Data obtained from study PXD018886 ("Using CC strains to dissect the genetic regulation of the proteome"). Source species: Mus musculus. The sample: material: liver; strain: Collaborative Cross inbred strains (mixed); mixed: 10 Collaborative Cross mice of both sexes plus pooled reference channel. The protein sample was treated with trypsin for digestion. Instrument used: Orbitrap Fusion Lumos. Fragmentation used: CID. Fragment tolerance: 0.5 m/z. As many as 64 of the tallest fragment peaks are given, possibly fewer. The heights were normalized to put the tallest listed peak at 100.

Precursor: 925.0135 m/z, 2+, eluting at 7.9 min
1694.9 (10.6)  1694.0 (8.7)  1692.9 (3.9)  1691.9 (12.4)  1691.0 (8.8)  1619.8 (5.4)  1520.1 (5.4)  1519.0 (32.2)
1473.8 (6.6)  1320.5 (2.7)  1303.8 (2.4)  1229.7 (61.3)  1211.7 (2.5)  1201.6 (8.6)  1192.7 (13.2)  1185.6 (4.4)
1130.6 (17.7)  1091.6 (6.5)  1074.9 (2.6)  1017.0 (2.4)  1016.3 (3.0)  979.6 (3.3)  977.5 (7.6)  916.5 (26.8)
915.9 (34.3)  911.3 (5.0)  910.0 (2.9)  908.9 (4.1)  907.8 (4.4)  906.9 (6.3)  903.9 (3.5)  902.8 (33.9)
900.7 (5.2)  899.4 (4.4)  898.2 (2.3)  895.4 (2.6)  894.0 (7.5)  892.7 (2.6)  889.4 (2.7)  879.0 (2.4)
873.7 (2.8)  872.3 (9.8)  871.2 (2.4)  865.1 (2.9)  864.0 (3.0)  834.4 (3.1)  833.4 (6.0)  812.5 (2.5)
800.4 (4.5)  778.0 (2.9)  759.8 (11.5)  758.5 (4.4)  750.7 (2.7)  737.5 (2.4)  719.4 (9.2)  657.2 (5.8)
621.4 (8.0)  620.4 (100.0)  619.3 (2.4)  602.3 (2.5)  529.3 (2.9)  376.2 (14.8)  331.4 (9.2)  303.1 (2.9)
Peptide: [TMT6plex]-TPTQTNGSNVPFK[TMT6plex] [99%]
Modified residues: a TMT 6/10/11-plex tag on the N-terminus and a TMT 6/10/11-plex tag on K13
Calculated mass: 1848.0147 Da
Matched intensity: 65%
Backbone bonds with an ion: 9 of 12
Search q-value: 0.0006
Protein: General transcription factor II-I (Gtf2i, Q9ESZ8)
Organism: Mus musculus
Precursor neutral mass: 1848.012 Da
Stretches of unproven order: P2-T3, G7-S8, P11-F12
Ion assignments:
a1: 303.1
b1: 331.4
y1: 376.2
b3: 529.3
y3-H2O: 602.3
y3: 620.4
y3 isotope: 621.4
b4: 657.2
y4: 719.4
b5: 758.5
y12++: 759.8
y5: 833.4
y5 isotope: 834.4
b6: 872.3
prec-H2O++: 915.9
y7: 977.5
y8: 1091.6
b9: 1130.6
y9: 1192.7
a10: 1201.6
b10-H2O: 1211.7
b10: 1229.7
y10-NH3: 1303.8
b12: 1473.8
y12: 1519.0
y12 isotope: 1520.1